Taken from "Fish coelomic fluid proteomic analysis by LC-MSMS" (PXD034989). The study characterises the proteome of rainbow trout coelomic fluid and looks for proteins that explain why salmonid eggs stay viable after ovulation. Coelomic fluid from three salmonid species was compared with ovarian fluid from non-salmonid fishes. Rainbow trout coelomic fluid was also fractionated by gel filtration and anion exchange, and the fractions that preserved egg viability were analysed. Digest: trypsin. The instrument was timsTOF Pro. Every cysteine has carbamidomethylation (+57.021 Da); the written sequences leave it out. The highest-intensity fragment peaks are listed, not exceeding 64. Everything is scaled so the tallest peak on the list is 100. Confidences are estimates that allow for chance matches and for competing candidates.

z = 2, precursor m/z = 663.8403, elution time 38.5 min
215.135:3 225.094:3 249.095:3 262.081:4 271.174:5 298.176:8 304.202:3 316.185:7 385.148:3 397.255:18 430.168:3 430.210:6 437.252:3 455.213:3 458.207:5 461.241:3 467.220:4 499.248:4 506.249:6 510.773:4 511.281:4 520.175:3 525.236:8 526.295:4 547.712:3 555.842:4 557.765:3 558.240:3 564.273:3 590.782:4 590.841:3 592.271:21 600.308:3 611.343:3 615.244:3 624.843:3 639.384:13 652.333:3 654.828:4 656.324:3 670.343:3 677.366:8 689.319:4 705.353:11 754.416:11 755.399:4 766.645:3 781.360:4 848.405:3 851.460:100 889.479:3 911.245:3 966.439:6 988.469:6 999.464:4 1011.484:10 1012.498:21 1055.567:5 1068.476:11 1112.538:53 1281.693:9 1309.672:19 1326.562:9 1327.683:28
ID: TLTCPDLEHIK
Match probability: 0.99
Alternatives: -
Modifications: only the fixed ones
Elemental formula: C57H95N15O19S
Calculated monoisotopic mass: 1325.6649 Da
Intensity explained: 54%
Precursor neutral mass: 1325.666 Da
Assigned peaks:
| m/z | ion |
|---|---|
| 397.255 | y3 |
| 526.295 | y4 |
| 639.384 | y5 |
| 754.416 | y6 |
| 851.460 | y7 |
| 1011.484 | y8 |
| 506.249 | y8^2 |
| 1112.538 | y9 |
| 215.135 | b2 |
| 316.185 | b3 |
| 590.782 | b10^2 |
| 298.176 | b3-H2O |
| 458.207 | b4-H2O |
| 525.236 | b9-H2O^2 |
| 654.828 | p-H2O^2 |
| 455.213 | internal-PDLE |
| 592.271 | internal-PDLEH |
| 705.353 | internal-PDLEHI |